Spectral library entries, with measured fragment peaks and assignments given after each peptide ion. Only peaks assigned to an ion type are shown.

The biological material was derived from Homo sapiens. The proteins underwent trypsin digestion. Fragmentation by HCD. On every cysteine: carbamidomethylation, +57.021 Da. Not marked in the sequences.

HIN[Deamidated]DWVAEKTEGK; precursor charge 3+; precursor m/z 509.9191
102.055 [143] (immonium E)
110.072 [904] (immonium H)
129.102 [1000] (y1-H2O)
130.086 [198] (y1-NH3)
147.113 [218] (y1)
159.092 [541] (immonium W)
186.124 [37] (y2-H2O)
187.107 [29] (y2-NH3)
204.135 [307] (y2)
213.086 [48] (internal TE-H2O)
223.155 [372] (a2)
231.097 [30] (internal TE)
240.134 [126] (internal EK-H2O)
251.150 [344] (b2)
258.144 [44] (internal EK)
315.165 [131] (y3-H2O)
325.141 [52] (b5-H2O^2)
333.177 [104] (y3)
416.213 [36] (y4-H2O)
430.228 [38] (internal AEKT)
434.224 [208] (y4)
463.194 [109] (b4-H2O)
481.204 [227] (b4)
562.315 [105] (y5)
639.291 [96] (a5)
649.270 [116] (b5-H2O)
667.282 [288] (b5)
673.353 [39] (y6-H2O)
691.364 [41] (y6)
744.394 [33] (y7-H2O)
762.398 [317] (y7)
766.348 [51] (b6)
861.464 [40] (y8)
Match confidence: near certain

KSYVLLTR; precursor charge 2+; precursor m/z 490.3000
136.076 [108] (immonium Y)
158.093 [38] (y1-NH3)
175.120 [179] (y1)
197.130 [18] (internal LT-H2O)
198.125 [88] (b2-H2O)
199.109 [65] (b2-NH3)
215.140 [30] (internal LT)
216.135 [65] (b2)
223.109 [46] (internal SY-CO)
235.145 [46] (internal YV-CO)
251.104 [51] (internal SY)
259.141 [78] (y2-NH3)
263.140 [71] (internal YV)
276.168 [70] (y2)
350.172 [87] (internal SYV)
362.173 [31] (b3-NH3)
372.226 [48] (y3-NH3)
376.224 [29] (internal YVL)
389.252 [126] (y3)
463.258 [34] (internal SYVL)
481.298 [39] (p-H2O^2)
485.310 [43] (y4-NH3)
502.337 [376] (y4)
601.407 [305] (y5)
764.470 [615] (y6)
833.489 [94] (y7-H2O)
851.503 [1000] (y7)
Match confidence: near certain

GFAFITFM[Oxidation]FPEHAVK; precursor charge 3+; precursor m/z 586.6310
120.081 [971] (immonium F)
129.103 [110] (y1-H2O)
130.086 [79] (y1-NH3)
147.113 [112] (y1)
177.102 [1000] (a2)
187.144 [78] (internal IT-CO)
191.116 [164] (internal FA-CO)
197.128 [36] (internal IT-H2O)
205.097 [656] (b2)
215.139 [84] (internal IT)
219.113 [202] (internal FA)
233.165 [193] (internal FI-CO)
246.181 [34] (y2)
261.159 [91] (internal FI)
276.134 [321] (b3)
295.111 [116] (internal FM[Oxidation])
317.217 [38] (y3)
344.196 [49] (internal FIT-H2O)
362.207 [31] (internal FIT)
396.158 [101] (internal TFM[Oxidation])
435.197 [48] (internal PEHA)
454.279 [137] (y4)
487.741 [121] (y8^2)
534.268 [96] (internal PEHAV)
561.279 [147] (y9^2)
579.798 [79] (y10-CH4SO^2)
611.801 [161] (y10^2)
636.343 [41] (y11-CH4SO^2)
668.344 [43] (y11^2)
680.372 [644] (y6)
721.332 [31] (b12^2)
721.828 [35] (b12^2 iso1)
722.331 [41] (b12^2 iso2)
766.392 [33] (b7-H2O)
827.441 [454] (y7)
910.481 [155] (y8-CH4SO)
974.482 [272] (y8)
1057.541 [90] (y9-CH4SO)
1121.549 [210] (y9)
1222.591 [176] (y10)
Match confidence: near certain

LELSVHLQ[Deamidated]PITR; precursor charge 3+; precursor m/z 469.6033
173.128 [36] (internal LS-CO)
175.119 [66] (y1)
201.124 [52] (internal LS)
215.139 [728] (a2)
223.156 [50] (internal HL-CO)
237.136 [60] (internal VH)
243.134 [488] (b2)
243.654 [68] (y4^2)
251.151 [47] (internal HL)
259.139 [46] (y2-NH3)
276.166 [31] (y2)
324.168 [148] (internal SVH)
380.194 [42] (internal HLQ[Deamidated])
433.249 [1000] (y7^2)
437.250 [178] (internal LSVH)
482.780 [226] (y8^2)
486.305 [651] (y4)
526.301 [320] (y9^2)
573.836 [74] (y10-H2O^2)
582.840 [868] (y10^2)
615.346 [564] (y5)
638.357 [463] (y11-H2O^2)
647.365 [348] (y11^2)
661.364 [67] (b6-H2O)
679.376 [157] (b6)
728.431 [871] (y6)
865.488 [586] (y7)
964.565 [49] (y8)
1051.594 [50] (y9)
Match confidence: near certain